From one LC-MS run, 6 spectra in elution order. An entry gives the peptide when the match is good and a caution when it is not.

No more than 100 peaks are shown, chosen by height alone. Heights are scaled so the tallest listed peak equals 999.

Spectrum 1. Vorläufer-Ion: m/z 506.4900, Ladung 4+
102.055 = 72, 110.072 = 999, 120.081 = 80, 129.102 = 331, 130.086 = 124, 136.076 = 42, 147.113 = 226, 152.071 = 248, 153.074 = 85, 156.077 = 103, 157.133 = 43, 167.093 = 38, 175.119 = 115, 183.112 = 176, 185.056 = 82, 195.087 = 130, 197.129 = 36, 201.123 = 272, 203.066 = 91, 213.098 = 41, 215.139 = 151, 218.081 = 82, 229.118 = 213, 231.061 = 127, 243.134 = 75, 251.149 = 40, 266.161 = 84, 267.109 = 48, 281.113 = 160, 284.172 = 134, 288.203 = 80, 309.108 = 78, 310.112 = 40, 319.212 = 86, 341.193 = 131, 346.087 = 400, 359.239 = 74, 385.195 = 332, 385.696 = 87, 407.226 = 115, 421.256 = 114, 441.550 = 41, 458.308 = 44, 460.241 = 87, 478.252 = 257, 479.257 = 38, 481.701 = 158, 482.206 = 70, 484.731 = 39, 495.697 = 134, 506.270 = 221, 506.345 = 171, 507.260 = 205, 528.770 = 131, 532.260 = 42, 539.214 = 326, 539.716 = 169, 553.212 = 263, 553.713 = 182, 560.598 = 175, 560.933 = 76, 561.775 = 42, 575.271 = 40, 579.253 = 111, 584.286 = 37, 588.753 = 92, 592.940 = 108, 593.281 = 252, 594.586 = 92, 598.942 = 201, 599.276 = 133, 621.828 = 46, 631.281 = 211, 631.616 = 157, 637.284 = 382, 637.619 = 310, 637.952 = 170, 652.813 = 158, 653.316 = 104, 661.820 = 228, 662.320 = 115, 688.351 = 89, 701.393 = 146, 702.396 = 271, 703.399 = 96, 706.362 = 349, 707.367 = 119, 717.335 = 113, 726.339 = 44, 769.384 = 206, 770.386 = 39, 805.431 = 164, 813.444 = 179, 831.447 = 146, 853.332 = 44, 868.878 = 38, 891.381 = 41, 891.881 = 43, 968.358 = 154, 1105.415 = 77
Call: LDDDLEHQ(deam)GGHVLDHGHK
How sure: 80%
Could also be: LDDDLEHQGGHVLDHGHK at M+1 (confidence 10%)
Identified fragments for the leading candidate: 110.072 immonium H | 346.087 int. DDD | 637.284 y17+++ | 706.362 y6+ | 129.102 y1-H2O+ | 637.619 y17+++ isotope | 201.123 a2+ | 478.252 y4+ | 593.281 y5+ | 661.820 y12++ | 147.113 y1+ | 229.118 b2+ | 598.942 y16+++ | 560.598 y15+++ | 637.952 y17+++ 2nd isotope | 805.431 y7+ | 652.813 y12-H2O++ | 284.172 y2+ | 599.276 y16+++ isotope | 341.193 y3+ | 528.770 y10++ | 130.086 y1-NH3+ | 707.367 y6+ isotope | 662.320 y12++ isotope | 717.335 y13-H2O++ | 653.316 y12-H2O++ isotope | 688.351 y6-H2O+ | 460.241 y4-H2O+ | 266.161 y2-H2O+ | 560.933 y15+++ isotope | 102.055 immonium E | 726.339 y13++ | 441.550 y12+++ | 310.112 int. DHG | 575.271 y5-H2O+ | 479.257 y4+ isotope | 584.286 y11-H2O++

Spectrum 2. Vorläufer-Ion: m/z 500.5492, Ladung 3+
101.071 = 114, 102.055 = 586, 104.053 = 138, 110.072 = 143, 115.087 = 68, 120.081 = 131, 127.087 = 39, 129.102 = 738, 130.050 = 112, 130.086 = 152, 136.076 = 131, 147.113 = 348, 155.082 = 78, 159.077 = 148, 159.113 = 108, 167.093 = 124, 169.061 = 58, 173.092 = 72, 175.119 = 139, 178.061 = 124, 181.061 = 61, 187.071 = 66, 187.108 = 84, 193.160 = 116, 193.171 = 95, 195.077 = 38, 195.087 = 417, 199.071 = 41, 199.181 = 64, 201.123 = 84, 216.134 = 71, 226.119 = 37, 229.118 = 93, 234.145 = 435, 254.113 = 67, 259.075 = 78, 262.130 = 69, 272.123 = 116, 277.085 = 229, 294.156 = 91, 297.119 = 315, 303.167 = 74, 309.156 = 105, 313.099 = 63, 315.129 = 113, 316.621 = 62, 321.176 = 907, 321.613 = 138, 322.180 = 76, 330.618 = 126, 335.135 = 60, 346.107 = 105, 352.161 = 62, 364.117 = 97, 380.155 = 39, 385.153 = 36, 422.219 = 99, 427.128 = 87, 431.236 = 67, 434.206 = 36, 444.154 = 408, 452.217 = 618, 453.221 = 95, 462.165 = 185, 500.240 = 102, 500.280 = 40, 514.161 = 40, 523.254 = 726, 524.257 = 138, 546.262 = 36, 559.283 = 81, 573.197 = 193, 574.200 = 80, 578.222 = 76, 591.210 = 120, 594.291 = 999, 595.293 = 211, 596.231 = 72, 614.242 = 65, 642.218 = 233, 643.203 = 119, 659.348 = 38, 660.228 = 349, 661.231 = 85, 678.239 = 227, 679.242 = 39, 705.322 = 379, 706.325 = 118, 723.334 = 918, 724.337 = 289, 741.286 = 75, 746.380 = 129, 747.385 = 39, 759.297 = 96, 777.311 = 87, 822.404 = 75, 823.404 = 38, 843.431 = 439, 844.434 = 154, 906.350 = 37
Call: EGQM(ox)ESVEAAMSSK
How sure: 99%
Identified fragments: 594.291 y6+ | 723.334 y7+ | 321.176 y3+ | 129.102 y1-H2O+ | 523.254 y5+ | 452.217 y4+ | 102.055 a1+ | 234.145 y2+ | 444.154 b4-H2O+ | 705.322 y7-H2O+ | 660.228 b6-H2O+ | 147.113 y1+ | 297.119 b3-H2O+ | 724.337 y7+ isotope | 277.085 int. M(ox)E | 678.239 b6+ | 595.293 y6+ isotope | 573.197 b5-H2O+ | 462.165 b4+ | 130.086 y1-NH3+ | 159.077 a2+ | 524.257 y5+ isotope | 104.053 immonium M | 591.210 b5+ | 706.325 y7-H2O+ isotope | 272.123 int. EAA | 101.071 immonium Q | 315.129 b3+ | 159.113 int. SV-CO | 346.107 int. M(ox)ES-H2O | 364.117 int. M(ox)ES | 759.297 b7-H2O+ | 453.221 y4+ isotope | 229.118 int. VE | 777.311 b7+ | 661.231 b6-H2O+ isotope | 201.123 int. VE-CO | 187.108 int. SV | 574.200 b5-H2O+ isotope | 259.075 int. M(ox)E-H2O | 322.180 y3+ isotope | 822.404 y8+ | 303.167 y3-H2O+ | 216.134 y2-H2O+ | 262.130 y5++ | 254.113 int. EAA-H2O | 187.071 b2+ | 614.242 b6-CH4SO+ | 169.061 b2-H2O+ | 679.242 b6+ isotope | 823.404 y8+ isotope | 906.350 b8+ | 434.206 y4-H2O+
Probably co-isolated: GHVSFKPSLDQQR/3 at m/z 500.26, with 175.119 y1+ | 195.087 b2+ | 294.156 b3+ | 431.236 y3+ | 546.262 y4+ | 659.348 y5+ | 746.380 y6+ | 843.431 y7+

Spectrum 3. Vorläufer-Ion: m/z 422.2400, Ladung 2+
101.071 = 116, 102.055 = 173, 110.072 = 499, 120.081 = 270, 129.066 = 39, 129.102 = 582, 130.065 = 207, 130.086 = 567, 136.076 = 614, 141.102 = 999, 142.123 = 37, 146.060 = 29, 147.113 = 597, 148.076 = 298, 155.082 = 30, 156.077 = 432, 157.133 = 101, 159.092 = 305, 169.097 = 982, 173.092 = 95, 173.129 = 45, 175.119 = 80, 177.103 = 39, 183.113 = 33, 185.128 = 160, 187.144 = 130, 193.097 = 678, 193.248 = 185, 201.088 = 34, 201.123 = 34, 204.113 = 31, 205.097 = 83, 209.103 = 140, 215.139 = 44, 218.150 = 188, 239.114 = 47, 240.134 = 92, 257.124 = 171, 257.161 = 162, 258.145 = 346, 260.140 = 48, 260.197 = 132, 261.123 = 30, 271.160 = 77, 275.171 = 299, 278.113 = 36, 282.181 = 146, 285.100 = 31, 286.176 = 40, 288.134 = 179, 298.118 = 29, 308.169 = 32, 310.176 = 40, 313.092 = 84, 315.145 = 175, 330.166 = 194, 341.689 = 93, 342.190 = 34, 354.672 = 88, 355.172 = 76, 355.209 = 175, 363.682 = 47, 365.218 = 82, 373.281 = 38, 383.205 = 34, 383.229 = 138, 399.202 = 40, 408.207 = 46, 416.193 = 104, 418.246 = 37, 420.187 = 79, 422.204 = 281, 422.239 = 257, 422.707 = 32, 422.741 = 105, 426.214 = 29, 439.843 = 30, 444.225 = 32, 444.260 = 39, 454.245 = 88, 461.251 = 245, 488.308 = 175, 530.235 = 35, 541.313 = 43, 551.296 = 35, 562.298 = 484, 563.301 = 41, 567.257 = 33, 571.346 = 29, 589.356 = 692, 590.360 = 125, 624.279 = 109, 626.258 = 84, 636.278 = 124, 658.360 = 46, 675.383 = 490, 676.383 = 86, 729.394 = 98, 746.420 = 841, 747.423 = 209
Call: PAITWQK
How sure: 99%
Identified fragments: 141.102 a2+ | 169.097 b2+ | 746.420 y6+ | 147.113 y1+ | 129.102 y1-H2O+ | 130.086 y1-NH3+ | 675.383 y5+ | 562.298 y4+ | 258.145 y2-NH3+ | 159.092 immonium W | 275.171 y2+ | 422.239 prec++ | 461.251 y3+ | 747.423 y6+ isotope | 288.134 int. TW | 315.145 int. WQ | 257.161 y2-H2O+ | 185.128 int. AI | 282.181 b3+ | 383.229 b4+ | 187.144 int. IT-CO | 101.071 immonium Q | 422.741 prec++ isotope | 416.193 int. TWQ | 157.133 int. AI-CO | 729.394 y6-NH3+ | 676.383 y5+ isotope | 365.218 b4-H2O+ | 260.140 int. TW-CO | 658.360 y5-NH3+ | 215.139 int. IT | 563.301 y4+ isotope | 286.176 int. AIT | 551.296 b5-H2O+ | 444.225 y3-NH3+

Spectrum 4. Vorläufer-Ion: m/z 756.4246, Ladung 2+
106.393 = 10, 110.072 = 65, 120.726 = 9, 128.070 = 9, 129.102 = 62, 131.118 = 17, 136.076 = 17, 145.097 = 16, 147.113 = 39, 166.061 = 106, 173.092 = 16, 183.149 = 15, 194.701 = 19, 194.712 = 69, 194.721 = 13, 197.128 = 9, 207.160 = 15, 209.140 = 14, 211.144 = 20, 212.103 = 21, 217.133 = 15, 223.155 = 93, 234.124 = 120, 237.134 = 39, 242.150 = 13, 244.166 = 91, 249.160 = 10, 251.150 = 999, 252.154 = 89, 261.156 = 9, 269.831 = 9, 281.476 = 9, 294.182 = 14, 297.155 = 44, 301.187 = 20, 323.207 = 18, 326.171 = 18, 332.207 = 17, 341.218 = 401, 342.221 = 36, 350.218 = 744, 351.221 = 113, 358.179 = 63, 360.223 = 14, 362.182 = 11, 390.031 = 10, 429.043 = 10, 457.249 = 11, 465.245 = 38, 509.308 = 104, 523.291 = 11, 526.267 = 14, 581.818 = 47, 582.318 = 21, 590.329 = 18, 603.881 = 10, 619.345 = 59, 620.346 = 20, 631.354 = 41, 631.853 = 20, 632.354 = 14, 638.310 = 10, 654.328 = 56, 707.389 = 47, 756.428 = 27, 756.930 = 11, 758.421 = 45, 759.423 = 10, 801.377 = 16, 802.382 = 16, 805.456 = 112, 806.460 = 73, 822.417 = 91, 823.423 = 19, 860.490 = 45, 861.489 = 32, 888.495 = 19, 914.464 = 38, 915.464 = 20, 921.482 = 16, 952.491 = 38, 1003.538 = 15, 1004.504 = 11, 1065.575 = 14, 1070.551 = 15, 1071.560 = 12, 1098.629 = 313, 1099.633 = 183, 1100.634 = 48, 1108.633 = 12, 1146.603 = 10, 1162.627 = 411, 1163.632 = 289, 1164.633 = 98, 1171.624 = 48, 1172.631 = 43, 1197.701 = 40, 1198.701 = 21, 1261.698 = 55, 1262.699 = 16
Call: LHVPLM(ox)PAQPAPPK
How sure: 99%
Identified fragments: 251.150 b2+ | 350.218 b3+ | 1162.627 y11+ | 341.218 y3+ | 1098.629 y11-CH4SO+ | 1163.632 y11+ isotope | 1099.633 y11-CH4SO+ isotope | 351.221 b3+ isotope | 805.456 y8+ | 509.308 y5+ | 1164.633 y11+ 2nd isotope | 223.155 a2+ | 244.166 y2+ | 252.154 b2+ isotope | 806.460 y8+ isotope | 110.072 immonium H | 358.179 int. PLM(ox) | 129.102 y1-H2O+ | 654.328 int. PLM(ox)PAQ | 1261.698 y12+ | 1171.624 b11+ | 1100.634 y11-CH4SO+ 2nd isotope | 707.389 b6+ | 581.818 y11++ | 297.155 int. PAQ | 1172.631 b11+ isotope | 631.354 y12++ | 1197.701 y12-CH4SO+ | 147.113 y1+ | 237.134 int. HV | 952.491 y9+ | 465.245 int. PAQPA | 342.221 y3+ isotope | 756.428 prec++ | 582.318 y11++ isotope | 1198.701 y12-CH4SO+ isotope | 211.144 int. PL | 631.853 y12++ isotope | 888.495 y9-CH4SO+ | 323.207 y3-H2O+ | 332.207 b3-H2O+ | 1262.699 y12+ isotope | 1003.538 b9+ | 183.149 int. PL-CO | 632.354 y12++ 2nd isotope | 1065.575 y10+ | 526.267 int. PLM(ox)PA | 209.140 int. HV-CO | 756.930 prec++ isotope | 457.249 int. VPLM(ox) | 197.128 int. VP

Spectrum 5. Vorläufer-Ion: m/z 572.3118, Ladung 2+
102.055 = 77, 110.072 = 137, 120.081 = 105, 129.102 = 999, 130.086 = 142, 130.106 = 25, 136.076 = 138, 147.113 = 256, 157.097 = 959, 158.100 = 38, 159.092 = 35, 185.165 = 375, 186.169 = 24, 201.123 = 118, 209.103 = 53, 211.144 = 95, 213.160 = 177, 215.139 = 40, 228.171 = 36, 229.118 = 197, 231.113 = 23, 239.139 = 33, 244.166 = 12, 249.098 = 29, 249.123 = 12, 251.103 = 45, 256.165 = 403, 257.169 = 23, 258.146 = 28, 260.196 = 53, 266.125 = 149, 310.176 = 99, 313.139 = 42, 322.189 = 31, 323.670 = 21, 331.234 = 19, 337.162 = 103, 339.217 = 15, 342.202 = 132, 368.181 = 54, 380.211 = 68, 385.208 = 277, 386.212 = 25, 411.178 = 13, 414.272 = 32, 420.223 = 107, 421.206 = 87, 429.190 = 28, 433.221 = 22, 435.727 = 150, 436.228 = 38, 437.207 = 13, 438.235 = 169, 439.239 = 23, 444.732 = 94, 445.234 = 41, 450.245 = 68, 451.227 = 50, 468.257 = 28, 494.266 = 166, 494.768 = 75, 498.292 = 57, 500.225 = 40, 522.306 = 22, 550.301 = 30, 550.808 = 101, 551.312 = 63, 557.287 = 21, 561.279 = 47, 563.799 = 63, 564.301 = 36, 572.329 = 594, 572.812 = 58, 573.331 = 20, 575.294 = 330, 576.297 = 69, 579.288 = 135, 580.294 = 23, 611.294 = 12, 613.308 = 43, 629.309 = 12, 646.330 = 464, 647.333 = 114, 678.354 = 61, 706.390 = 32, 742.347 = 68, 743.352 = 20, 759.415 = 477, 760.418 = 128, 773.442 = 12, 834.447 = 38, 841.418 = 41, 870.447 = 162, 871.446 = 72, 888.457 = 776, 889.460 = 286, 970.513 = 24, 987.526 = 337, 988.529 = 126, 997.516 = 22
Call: (carb)-LVELAHQYK
How sure: 99%
Identified fragments: 129.102 a1+ | 157.097 b1+ | 888.457 y7+ | 759.415 y6+ | 646.330 y5+ | 256.165 b2+ | 987.526 y8+ | 575.294 y4+ | 889.460 y7+ isotope | 385.208 b3+ | 147.113 y1+ | 229.118 int. VE | 438.235 y3+ | 494.266 y8++ | 870.447 y7-H2O+ | 435.727 y7-H2O++ | 266.125 int. HQ | 130.086 y1-NH3+ | 136.076 immonium Y | 110.072 immonium H | 342.202 int. VEL | 760.418 y6+ isotope | 988.529 y8+ isotope | 201.123 int. VE-CO | 647.333 y5+ isotope | 420.223 y3-H2O+ | 337.162 int. AHQ | 310.176 y2+ | 444.732 y7++ | 421.206 y3-NH3+ | 102.055 immonium E | 494.768 y8++ isotope | 871.446 y7-H2O+ isotope | 576.297 y4+ isotope | 380.211 y6++ | 450.245 int. LAHQ | 563.799 prec-NH3++ | 498.292 b4+ | 209.103 int. AH | 451.227 int. ELAH | 445.234 y7++ isotope | 500.225 int. AHQY | 834.447 b7+ | 436.228 y7-H2O++ isotope | 158.100 b1+ isotope | 564.301 prec-NH3++ isotope | 228.171 a2+ | 706.390 b6+ | 322.189 int. LAH | 429.190 int. HQY | 386.212 b3+ isotope | 130.106 a1+ isotope | 439.239 y3+ isotope | 257.169 b2+ isotope | 997.516 b8+ | 323.670 y5++ | 557.287 y4-H2O+ | 629.309 y5-NH3+

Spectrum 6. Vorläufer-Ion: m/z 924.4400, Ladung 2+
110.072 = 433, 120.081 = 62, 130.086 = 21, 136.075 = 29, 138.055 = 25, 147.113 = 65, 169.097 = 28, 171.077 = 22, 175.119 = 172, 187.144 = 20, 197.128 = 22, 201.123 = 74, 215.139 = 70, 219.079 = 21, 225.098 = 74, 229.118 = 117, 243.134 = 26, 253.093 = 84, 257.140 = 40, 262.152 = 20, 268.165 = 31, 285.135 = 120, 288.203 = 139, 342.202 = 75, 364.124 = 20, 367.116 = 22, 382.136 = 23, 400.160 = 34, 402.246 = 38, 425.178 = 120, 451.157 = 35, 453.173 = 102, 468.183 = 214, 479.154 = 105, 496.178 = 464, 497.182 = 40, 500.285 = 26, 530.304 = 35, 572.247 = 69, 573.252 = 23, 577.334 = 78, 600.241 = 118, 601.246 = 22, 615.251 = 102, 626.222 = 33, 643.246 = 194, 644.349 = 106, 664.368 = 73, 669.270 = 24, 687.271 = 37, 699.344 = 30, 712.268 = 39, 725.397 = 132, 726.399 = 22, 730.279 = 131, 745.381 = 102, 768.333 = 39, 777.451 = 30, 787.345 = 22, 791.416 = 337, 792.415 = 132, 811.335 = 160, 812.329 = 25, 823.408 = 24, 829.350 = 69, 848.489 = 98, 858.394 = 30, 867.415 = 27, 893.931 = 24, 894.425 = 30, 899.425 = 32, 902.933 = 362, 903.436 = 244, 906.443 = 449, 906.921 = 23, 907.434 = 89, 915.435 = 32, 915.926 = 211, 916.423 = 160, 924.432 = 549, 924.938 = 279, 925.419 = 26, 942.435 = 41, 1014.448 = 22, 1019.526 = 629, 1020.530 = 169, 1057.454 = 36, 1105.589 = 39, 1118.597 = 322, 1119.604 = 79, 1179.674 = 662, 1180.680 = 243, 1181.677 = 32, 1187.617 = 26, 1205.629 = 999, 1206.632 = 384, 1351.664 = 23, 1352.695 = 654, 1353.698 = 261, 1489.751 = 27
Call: (carb)-AEDHFSVIDFNQNIR
How sure: 99%
Identified fragments: 1205.629 y10+ | 1352.695 y11+ | 1019.526 y8+ | 924.432 prec++ | 496.178 b4+ | 906.443 y7+ | 110.072 immonium H | 1206.632 y10+ isotope | 791.416 y6+ | 1118.597 y9+ | 924.938 prec++ isotope | 1353.698 y11+ isotope | 468.183 a4+ | 915.926 prec-NH3++ | 643.246 b5+ | 175.119 y1+ | 1020.530 y8+ isotope | 811.335 b7-H2O+ | 916.423 prec-NH3++ isotope | 288.203 y2+ | 792.415 y6+ isotope | 730.279 b6+ | 285.135 int. HF | 229.118 int. ID | 644.349 y5+ | 615.251 a5+ | 745.381 y12++ | 253.093 int. DH | 1119.604 y9+ isotope | 201.123 int. ID-CO | 225.098 int. DH-CO | 829.350 b7+ | 120.081 immonium F | 942.435 b8+ | 497.182 b4+ isotope | 257.140 int. HF-CO | 712.268 b6-H2O+ | 402.246 y3+ | 1057.454 b9+ | 530.304 y4+ | 400.160 int. DHF | 915.435 prec-H2O++ | 867.415 y14++ | 1489.751 y12+ | 1187.617 y10-H2O+ | 382.136 int. EDH | 364.124 int. EDH-H2O

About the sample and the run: Source species: Homo sapiens. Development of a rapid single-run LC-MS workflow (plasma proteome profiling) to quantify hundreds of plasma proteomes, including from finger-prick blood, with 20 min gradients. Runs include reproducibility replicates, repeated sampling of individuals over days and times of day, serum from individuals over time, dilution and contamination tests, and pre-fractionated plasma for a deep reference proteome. Experimental condition: extract: depleted plasma, basic reversed-phase peptide fraction; fraction: 1. Peptides were produced with trypsin as the protease. Fragmentation technique: HCD.